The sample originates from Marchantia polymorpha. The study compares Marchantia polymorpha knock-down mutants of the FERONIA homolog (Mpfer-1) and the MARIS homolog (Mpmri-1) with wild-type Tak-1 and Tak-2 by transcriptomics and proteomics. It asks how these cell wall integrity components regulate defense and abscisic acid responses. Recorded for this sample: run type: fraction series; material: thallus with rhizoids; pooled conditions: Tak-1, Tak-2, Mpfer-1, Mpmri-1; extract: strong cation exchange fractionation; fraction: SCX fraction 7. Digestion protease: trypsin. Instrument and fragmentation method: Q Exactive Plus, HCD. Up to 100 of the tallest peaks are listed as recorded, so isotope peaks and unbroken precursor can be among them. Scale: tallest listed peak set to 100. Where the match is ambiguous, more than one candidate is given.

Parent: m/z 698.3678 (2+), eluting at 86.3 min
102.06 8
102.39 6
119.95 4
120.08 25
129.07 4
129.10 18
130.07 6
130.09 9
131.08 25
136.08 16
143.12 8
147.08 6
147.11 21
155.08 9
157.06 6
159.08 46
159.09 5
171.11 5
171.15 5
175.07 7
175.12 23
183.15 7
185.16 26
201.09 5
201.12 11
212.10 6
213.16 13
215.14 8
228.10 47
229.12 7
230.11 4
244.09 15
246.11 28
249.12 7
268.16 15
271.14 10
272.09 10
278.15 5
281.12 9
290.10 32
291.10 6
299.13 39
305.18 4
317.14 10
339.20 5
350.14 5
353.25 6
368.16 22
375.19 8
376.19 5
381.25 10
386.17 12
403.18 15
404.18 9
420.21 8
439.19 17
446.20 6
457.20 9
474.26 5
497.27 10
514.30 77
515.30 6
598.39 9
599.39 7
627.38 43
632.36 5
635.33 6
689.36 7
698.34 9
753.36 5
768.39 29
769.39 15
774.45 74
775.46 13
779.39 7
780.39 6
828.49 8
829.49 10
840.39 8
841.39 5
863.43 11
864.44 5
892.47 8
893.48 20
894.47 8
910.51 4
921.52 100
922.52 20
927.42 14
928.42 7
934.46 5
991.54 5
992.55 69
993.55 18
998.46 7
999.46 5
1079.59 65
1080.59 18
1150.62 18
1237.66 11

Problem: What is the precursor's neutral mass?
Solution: The neutral mass is 1394.721 Da, from (m/z − 1.00728) × 2.

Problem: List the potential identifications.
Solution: SASASAFFLPLER
Estimated confidence: almost certain, 99%
Alternative assignments: none found

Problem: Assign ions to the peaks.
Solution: 175.12 (y1); 514.30 (y4); 627.38 (y5); 774.45 (y6); 921.52 (y7); 992.55 (y8); 1079.59 (y9); 1150.62 (y10); 1237.66 (y11); 159.08 (b2); 246.11 (b3); 317.14 (b4); 497.27 (y4-NH3); 228.10 (b3-H2O); 299.13 (b4-H2O); 386.17 (b5-H2O); 457.20 (b6-H2O); 131.08 (a2); 689.36 (precursor-H2O++); 212.10 (internal ASA-H2O); 230.11 (internal ASA); 102.06 (imm. E); 120.08 (imm. F); 515.30 (y4 iso1); 775.46 (y6 iso1); 922.52 (y7 iso1); 993.55 (y8 iso1); 1080.59 (y9 iso1)